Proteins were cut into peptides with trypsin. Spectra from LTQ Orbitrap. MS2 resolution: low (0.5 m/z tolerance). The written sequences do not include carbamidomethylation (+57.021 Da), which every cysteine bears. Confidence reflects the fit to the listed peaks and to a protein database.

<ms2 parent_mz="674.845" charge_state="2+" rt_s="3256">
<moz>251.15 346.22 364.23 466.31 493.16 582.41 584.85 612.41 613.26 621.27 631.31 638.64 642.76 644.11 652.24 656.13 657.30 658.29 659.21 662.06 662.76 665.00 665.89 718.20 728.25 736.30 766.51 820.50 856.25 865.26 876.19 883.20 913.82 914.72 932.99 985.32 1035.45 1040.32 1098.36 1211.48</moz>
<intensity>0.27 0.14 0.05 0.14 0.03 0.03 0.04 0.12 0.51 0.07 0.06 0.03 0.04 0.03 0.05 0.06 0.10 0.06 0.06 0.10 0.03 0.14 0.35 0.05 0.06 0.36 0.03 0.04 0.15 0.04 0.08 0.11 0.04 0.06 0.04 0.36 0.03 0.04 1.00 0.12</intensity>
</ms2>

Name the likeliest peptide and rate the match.
HLIEQDFPGMR(+6) (99%)

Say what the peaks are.
b2 251.15 | b3-H2O 346.22 | b3 364.23 | y4 466.31 | b4 493.16 | y5 613.26 | b5 621.27 | prec-H2O^2 665.89 | b6-H2O 718.20 | y6 728.25 | b6 736.30 | y7 856.25 | b7-H2O 865.26 | b7 883.20 | y8 985.32 | y9 1098.36 | y10 1211.48

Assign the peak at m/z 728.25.
Peak at m/z 728.25, assigned y6: the last 6 residues (DFPGMR), charge 1+.

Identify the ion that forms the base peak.
Peak m/z 1098.36 -> y9: the last 9 residues (IEQDFPGMR), charge 1+.

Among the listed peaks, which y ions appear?
y4, y5, y6, y7, y8, y9 and y10.